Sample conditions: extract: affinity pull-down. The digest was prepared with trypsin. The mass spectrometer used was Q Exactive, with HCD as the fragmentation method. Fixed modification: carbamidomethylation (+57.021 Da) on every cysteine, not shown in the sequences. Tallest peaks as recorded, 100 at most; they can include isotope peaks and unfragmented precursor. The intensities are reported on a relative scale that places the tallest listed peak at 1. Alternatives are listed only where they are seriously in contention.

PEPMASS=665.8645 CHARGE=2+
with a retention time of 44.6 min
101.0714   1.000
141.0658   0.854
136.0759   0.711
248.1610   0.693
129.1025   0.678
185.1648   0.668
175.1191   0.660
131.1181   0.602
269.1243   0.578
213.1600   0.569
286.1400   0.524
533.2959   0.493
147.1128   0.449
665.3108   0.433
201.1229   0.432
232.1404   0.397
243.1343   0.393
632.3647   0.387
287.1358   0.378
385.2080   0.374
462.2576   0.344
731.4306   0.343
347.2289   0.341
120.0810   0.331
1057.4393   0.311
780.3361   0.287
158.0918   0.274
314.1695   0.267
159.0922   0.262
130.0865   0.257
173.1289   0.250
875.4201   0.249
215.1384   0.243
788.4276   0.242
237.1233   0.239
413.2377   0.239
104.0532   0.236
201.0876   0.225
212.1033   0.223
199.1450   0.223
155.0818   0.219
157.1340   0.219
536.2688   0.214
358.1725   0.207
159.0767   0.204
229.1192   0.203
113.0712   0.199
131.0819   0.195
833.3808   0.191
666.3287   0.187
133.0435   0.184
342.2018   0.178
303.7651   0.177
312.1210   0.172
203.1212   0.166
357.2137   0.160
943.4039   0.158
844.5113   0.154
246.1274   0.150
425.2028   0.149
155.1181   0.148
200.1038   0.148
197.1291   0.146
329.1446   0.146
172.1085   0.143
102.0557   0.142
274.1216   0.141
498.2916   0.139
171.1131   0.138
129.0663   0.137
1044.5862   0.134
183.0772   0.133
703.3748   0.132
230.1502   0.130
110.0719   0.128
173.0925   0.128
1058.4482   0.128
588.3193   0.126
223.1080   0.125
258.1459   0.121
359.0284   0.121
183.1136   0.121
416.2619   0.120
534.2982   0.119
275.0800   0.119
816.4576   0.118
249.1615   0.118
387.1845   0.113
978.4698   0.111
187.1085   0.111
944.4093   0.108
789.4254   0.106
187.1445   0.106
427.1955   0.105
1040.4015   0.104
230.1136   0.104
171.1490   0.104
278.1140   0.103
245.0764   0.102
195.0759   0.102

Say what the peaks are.
y1 +K	147.11
y2 +T	248.16
y3 +V	347.23
y4 +D	462.26
y5 +A	533.30
y6 +V	632.36
y7 +V	731.43
y8 +I	844.51
y10 +AE	1044.59
b2 +GT	159.08
b3 +Q	287.14
b4 +A	358.17
y1-H2O	129.10
y1-NH3	130.09
y2-H2O	230.15
y7-H2O(2+)	357.21
b2-H2O	141.07
b3-H2O	269.12
a2	131.08
int. VAD	286.14
int. AEI	314.17
int. QAE	329.14
int. EIV	342.20
int. VVAD	385.21
int. AEIV	413.24
imm(Q)	101.07
imm(E)	102.06
y2+i	249.16
y5+i	534.30

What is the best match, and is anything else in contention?
1. GTQAEIVVADVTK (confidence 99%)

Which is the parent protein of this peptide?
RH05486p (CG3699, Q5BII6), residues 55 to 67; the same sequence is also encoded elsewhere (other genes: 1).